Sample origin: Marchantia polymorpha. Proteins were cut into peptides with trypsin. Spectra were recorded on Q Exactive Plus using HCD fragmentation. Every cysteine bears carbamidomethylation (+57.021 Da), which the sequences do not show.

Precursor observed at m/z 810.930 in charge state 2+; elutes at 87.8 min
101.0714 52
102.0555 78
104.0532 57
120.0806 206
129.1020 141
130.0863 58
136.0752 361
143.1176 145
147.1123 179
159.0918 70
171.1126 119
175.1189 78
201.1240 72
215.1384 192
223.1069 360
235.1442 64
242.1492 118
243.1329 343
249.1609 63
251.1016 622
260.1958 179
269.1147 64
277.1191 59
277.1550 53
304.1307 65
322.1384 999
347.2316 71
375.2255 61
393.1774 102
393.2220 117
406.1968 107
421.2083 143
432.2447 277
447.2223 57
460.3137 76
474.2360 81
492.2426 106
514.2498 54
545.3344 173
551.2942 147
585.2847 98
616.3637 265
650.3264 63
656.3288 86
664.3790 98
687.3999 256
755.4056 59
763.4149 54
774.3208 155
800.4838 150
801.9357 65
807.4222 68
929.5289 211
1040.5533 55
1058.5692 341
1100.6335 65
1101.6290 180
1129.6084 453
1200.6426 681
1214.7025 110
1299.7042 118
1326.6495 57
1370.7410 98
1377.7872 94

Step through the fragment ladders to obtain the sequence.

Precursor record: m/z 810.930 | charge 2+ | neutral mass 1619.845 Da.

y series, C-terminal residue first, counted from water plus a proton (19.018):
y1 147.1123: +128.0945 = K
y2 260.1958: +113.0835 = L/I
y3 375.2255: +115.0297 = D
y4 432.2447: +57.0192 = G
y6 616.3637: +184.1190 = a mass that would fit A + L/I
y7 687.3999: +71.0362 = A
y8 800.4838: +113.0839 = L/I
y9 929.5289: +129.0451 = E
y10 1058.5692: +129.0403 = E
y11 1129.6084: +71.0392 = A
y12 1200.6426: +71.0342 = A
y13 1299.7042: +99.0616 = V
y14 1370.7410: +71.0368 = A
Delta (MH+ - last y): 250.11 = a mass that would fit S + Y

b series, read from the N-terminus, starting from a proton (1.007):
b2 251.1016: +250.0943 = a mass that would fit S + Y
b3 322.1384: +71.0368 = A
b4 421.2083: +99.0699 = V
b5 492.2426: +71.0343 = A

Partial sequence: [250.0943 Da]AVAAEELA[184.1190 Da]GDLK. L is written for L/I.

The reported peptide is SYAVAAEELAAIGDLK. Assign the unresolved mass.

SY accounts for the 250.0943 gap (calc. 250.095).
AI accounts for the 184.1190 gap (calc. 184.121).
Calculated mass 1619.841 Da; observed 1619.845 Da.

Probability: 99%
What each peak is: 147.1123 (y(1)); 260.1958 (y(2)); 375.2255 (y(3)); 432.2447 (y(4)); 616.3637 (y(6)); 687.3999 (y(7)); 800.4838 (y(8)); 929.5289 (y(9)); 1058.5692 (y(10)); 1129.6084 (y(11)); 1200.6426 (y(12)); 1299.7042 (y(13)); 1370.7410 (y(14)); 251.1016 (b(2)); 322.1384 (b(3)); 421.2083 (b(4)); 492.2426 (b(5)); 129.1020 (y(1)-H2O); 130.0863 (y(1)-NH3); 1040.5533 (y(10)-H2O); 304.1307 (b(3)-H2O); 474.2360 (b(5)-H2O); 223.1069 (a(2)); 143.1176 (AV-CO internal); 171.1126 (AV internal); 215.1384 (EL-CO internal); 242.1492 (AVA internal); 243.1329 (EL internal); 102.0555 (imm E); 136.0752 (imm Y)